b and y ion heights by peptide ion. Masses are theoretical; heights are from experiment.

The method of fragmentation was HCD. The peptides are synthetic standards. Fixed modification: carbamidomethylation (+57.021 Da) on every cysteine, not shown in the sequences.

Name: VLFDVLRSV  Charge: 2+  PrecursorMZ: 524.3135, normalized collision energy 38
205.118 ... 30 = y2
213.160 ... 410 = b2
361.219 ... 130 = y3
474.303 ... 350 = y4
475.255 ... 30 = b4
573.372 ... 760 = y5
688.399 ... 590 = y6
835.467 ... 1000 = y7
948.551 ... 150 = y8

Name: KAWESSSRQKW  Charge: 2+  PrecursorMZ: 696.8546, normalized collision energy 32
200.139 ... 260 = b2
205.097 ... 60 = y1
333.192 ... 100 = y2
386.219 ... 170 = b3
504.249 ... 60 = y8²⁺
515.261 ... 120 = b4
530.762 ... 50 = b9²⁺
594.810 ... 780 = b10²⁺
597.289 ... 460 = y9²⁺
632.807 ... 190 = y10²⁺
704.384 ... 100 = y5
791.416 ... 270 = y6
878.448 ... 1000 = y7
932.458 ... 130 = b8
1007.490 ... 730 = y8
1060.517 ... 260 = b9
1193.570 ... 870 = y9
1264.607 ... 670 = y10

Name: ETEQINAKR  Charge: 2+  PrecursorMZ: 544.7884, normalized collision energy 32
175.119 ... 540 = y1
231.098 ... 250 = b2
303.214 ... 150 = y2
365.222 ... 130 = y6²⁺
374.251 ... 320 = y3
429.743 ... 150 = y7²⁺
457.733 ... 130 = b8²⁺
488.294 ... 1000 = y4
601.378 ... 900 = y5
729.437 ... 850 = y6
858.479 ... 460 = y7